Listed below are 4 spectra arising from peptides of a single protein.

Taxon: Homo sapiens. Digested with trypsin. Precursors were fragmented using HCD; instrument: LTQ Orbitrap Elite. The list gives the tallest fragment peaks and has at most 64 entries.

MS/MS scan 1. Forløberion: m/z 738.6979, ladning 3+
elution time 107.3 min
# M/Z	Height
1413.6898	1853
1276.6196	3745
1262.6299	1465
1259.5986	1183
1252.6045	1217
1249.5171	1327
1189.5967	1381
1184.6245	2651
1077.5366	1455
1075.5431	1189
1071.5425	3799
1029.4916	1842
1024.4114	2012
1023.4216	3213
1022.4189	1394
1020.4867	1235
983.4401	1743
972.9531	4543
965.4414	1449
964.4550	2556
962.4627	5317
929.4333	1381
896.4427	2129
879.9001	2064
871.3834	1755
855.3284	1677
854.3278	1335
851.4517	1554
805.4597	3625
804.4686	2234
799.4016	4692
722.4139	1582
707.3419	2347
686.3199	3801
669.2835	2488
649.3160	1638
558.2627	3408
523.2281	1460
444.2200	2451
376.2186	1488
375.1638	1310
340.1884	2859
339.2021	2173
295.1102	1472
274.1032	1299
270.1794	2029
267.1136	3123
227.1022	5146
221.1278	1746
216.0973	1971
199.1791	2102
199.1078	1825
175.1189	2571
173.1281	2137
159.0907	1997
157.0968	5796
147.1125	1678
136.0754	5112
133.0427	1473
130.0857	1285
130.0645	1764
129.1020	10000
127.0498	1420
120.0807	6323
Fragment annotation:
129.1020	a1
136.0754	immonium Y
157.0968	b1
175.1189	y1
270.1794	b2
339.2021	b3-H2O
444.2200	y4
558.2627	y5
669.2835	y6-NH3
686.3199	y6
707.3419	y12 2+
799.4016	y7
871.3834	y15-NH3 2+
879.9001	y15 2+
929.4333	y16 2+
962.4627	y8
972.9531	y17 2+
1020.4867	b18 2+
1029.4916	y18 2+
1075.5431	y9
1189.5967	y10
1252.6045	b11
1259.5986	y11-NH3
1276.6196	y11
1413.6898	y12
Ranking:
  [+43.0058]-LISVDTEHSNIYLQNGPDR, 0.85

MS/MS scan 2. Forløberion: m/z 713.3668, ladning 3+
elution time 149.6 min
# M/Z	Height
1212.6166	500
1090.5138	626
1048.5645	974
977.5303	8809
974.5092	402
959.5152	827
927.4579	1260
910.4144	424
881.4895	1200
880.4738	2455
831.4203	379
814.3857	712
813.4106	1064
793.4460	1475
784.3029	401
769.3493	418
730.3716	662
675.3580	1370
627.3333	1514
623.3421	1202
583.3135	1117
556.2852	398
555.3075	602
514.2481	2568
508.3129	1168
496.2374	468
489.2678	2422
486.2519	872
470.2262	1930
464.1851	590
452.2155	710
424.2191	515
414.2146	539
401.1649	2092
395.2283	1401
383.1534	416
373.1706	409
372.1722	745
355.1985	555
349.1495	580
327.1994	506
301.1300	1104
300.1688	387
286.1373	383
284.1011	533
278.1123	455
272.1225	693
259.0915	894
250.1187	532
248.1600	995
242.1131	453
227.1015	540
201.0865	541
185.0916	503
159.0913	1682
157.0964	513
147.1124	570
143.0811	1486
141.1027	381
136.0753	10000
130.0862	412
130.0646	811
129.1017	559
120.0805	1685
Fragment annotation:
120.0805	immonium F
129.1017	y1-H2O
130.0862	y1-NH3
136.0753	immonium Y
143.0811	b2
147.1124	y1
157.0964	internal PS-CO
159.0913	immonium W
185.0916	internal PS
201.0865	internal AE
242.1131	internal PSG
248.1600	y2
250.1187	internal NY-CO
259.0915	internal EE
272.1225	b3
278.1123	internal NY
286.1373	internal GID
300.1688	internal IW
301.1300	internal WN
349.1495	internal NYA
355.1985	internal PSGI
373.1706	a4
383.1534	b4-H2O
395.2283	y3
401.1649	b4
414.2146	internal IWN
470.2262	internal PSGID
486.2519	a5
489.2678	y9 2+
496.2374	b5-H2O
508.3129	y4
514.2481	b5
623.3421	y5
627.3333	b6
793.4460	y7
813.4106	b7
880.4738	y8
927.4579	b8
959.5152	y9-H2O
977.5303	y9
1048.5645	y10
1090.5138	b9
Ranking:
  AAEEIIWNYAPSGIDIFTK, 0.99

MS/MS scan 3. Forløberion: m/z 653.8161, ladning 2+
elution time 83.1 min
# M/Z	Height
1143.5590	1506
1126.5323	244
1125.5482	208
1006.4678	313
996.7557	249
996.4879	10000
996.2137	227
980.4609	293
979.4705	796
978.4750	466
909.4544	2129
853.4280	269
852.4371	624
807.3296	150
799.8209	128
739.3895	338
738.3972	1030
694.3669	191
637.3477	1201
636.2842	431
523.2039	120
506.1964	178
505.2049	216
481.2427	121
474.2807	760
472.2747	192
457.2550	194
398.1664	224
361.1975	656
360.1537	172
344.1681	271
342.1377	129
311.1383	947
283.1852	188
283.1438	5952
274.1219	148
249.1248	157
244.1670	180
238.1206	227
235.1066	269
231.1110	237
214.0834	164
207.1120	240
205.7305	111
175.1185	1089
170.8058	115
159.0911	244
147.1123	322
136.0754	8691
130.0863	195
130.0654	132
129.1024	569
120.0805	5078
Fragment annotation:
120.0805	immonium F
136.0754	immonium Y
159.0911	immonium W
175.1185	y1
207.1120	internal FS-CO
235.1066	internal FS
283.1438	a2
311.1383	b2
344.1681	y2-NH3
360.1537	internal SGNT
361.1975	y2
398.1664	b3
457.2550	y3-NH3
474.2807	y3
637.3477	y4
738.3972	y5
852.4371	y6
909.4544	y7
978.4750	y8-H2O
979.4705	y8-NH3
996.4879	y8
1125.5482	y9-H2O
1126.5323	y9-NH3
1143.5590	y9
Ranking:
  YFSGNTYLWR, 0.99

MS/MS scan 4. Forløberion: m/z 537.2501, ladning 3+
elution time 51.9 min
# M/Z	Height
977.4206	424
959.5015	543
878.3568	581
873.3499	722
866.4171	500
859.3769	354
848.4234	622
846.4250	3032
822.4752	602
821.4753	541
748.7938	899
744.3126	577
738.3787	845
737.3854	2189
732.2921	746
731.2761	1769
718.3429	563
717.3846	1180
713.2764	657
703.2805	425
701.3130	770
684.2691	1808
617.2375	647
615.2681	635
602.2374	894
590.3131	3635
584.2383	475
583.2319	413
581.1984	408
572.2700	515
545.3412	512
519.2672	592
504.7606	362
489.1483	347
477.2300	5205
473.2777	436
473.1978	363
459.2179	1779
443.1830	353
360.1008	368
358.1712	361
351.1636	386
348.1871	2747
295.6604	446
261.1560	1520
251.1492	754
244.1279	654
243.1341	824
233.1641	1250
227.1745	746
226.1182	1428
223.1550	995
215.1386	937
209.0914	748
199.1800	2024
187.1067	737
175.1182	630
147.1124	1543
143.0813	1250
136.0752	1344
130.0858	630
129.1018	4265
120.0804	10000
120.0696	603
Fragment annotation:
120.0804	immonium F
129.1018	y1-H2O
130.0858	y1-NH3
143.0813	b1
147.1124	y1
215.1386	internal IE-CO
243.1341	internal IE
244.1279	y2-NH3
261.1560	y2
295.6604	y5 2+
348.1871	y3
358.1712	internal NKD
360.1008	internal DDE
459.2179	y4-H2O
473.1978	internal NKDD
477.2300	y4
489.1483	internal DDEE
590.3131	y5
615.2681	b5
737.3854	y6
744.3126	b6
848.4234	y7-H2O
866.4171	y7
873.3499	b7
Ranking:
  [+43.0058]-VNKDDEEFIESNK, 0.85

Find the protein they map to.
Ceruloplasmin (CP, P00450).

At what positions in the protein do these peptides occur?
LISVDTEHSNIYLQNGPDR (44-62), AAEEIIWNYAPSGIDIFTK (377-395), YFSGNTYLWR (659-668), VNKDDEEFIESNK (945-957).

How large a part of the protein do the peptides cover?
61 of 1065 residues; coverage 6%.